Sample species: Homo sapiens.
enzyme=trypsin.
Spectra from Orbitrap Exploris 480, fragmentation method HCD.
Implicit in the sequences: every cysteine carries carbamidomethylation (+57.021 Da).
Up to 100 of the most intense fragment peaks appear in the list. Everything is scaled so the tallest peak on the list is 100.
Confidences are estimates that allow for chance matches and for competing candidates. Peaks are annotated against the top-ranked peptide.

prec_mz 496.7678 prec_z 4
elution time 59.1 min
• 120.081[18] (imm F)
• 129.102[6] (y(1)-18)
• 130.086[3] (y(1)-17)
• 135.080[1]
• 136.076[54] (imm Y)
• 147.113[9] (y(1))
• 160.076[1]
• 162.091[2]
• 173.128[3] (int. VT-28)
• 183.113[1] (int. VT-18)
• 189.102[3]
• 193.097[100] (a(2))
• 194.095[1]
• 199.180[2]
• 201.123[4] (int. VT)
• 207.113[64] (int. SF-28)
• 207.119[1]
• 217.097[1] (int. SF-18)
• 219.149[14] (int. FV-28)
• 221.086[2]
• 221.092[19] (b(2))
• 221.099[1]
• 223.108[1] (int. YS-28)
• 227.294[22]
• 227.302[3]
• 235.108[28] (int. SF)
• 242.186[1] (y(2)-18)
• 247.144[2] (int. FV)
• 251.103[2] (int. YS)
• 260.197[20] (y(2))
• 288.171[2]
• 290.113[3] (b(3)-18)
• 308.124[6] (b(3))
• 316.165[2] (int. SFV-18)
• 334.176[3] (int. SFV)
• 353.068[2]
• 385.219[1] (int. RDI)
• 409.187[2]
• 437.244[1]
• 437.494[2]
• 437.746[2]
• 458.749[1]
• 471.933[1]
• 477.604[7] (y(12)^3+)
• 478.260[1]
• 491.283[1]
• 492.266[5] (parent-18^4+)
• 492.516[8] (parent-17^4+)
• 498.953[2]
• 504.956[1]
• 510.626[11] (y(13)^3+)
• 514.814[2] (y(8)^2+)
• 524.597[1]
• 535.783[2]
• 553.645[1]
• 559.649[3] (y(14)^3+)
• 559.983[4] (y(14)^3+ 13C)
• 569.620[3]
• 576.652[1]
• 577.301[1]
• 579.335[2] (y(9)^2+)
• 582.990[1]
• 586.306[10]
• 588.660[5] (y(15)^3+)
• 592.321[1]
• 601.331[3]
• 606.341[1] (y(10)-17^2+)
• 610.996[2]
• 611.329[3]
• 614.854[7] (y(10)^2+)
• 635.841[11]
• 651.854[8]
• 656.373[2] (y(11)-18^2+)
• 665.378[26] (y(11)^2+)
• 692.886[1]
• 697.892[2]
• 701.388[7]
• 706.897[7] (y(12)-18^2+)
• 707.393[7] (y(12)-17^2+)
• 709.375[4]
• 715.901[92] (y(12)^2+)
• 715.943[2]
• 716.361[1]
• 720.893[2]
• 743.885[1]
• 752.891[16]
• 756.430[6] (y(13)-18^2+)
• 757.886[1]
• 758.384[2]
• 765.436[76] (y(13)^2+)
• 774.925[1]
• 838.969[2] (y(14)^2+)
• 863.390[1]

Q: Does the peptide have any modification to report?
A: No, nothing to report.

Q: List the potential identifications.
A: {"GYSFVTTAEREIVRDIK": "99%"}

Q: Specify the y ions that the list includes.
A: y1, y2, y8, y9, y10, y11, y12, y13, y14 and y15.

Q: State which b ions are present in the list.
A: b2 and b3.

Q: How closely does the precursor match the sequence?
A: The mass error is -0.2 ppm, as the calculated m/z is 496.7679.